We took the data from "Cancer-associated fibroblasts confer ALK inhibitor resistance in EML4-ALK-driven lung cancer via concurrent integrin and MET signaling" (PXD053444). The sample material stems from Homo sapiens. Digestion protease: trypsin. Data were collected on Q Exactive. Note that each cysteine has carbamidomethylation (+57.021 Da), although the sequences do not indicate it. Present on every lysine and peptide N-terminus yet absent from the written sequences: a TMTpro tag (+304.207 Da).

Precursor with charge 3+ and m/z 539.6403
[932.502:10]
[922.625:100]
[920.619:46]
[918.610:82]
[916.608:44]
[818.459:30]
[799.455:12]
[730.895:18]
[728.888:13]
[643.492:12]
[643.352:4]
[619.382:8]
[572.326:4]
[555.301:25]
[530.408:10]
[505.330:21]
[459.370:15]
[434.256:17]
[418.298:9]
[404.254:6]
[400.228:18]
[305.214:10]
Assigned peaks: 818.459 [b5]; 555.301 [y5-NH3]; 505.330 [b2]; 400.228 [y7^2+]; 799.455 [y7]; 305.214 [tag ion]; 932.502 [b6]; 418.298 [b1]; 572.326 [y5]
Call: LSPTDNLPRGSR
Match confidence: 0.90
Next best: none close
Modified residues: only the fixed ones; Calculated monoisotopic mass: 1615.8967 Da; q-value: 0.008; Organism: Homo sapiens; Precursor neutral mass: 1615.899 Da